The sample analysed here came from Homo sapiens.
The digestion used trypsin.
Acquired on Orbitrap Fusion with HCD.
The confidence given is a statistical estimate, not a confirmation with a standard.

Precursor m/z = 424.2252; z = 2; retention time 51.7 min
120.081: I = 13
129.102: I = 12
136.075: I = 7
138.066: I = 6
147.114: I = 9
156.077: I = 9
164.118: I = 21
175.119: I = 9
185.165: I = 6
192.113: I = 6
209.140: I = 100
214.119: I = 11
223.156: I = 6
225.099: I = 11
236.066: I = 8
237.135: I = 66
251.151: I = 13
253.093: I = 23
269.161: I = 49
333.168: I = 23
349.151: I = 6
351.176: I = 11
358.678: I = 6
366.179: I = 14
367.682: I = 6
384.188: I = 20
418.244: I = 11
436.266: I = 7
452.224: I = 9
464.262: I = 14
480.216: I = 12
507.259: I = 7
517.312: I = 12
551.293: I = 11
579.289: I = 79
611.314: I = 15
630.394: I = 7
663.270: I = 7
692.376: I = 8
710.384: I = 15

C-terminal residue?
It is leucine or isoleucine (L/I).

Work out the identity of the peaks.
209.14 → a2
214.12 → int(VN)
225.10 → int(DH-CO)
237.14 → b2
251.15 → y2-H2O
253.09 → int(DH)
269.16 → y2
333.17 → b3-H2O
351.18 → b3
358.68 → b6²⁺
366.18 → y3-H2O
384.19 → y3
436.27 → a4
464.26 → b4
551.29 → a5
579.29 → b5
611.31 → y5
692.38 → y6-H2O
710.38 → y6

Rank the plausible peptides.
HVNIDHL (very strong)

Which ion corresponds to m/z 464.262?
m/z: 464.262 | Ion: b4 | Description: the first 4 residues (HVNI), charge 1+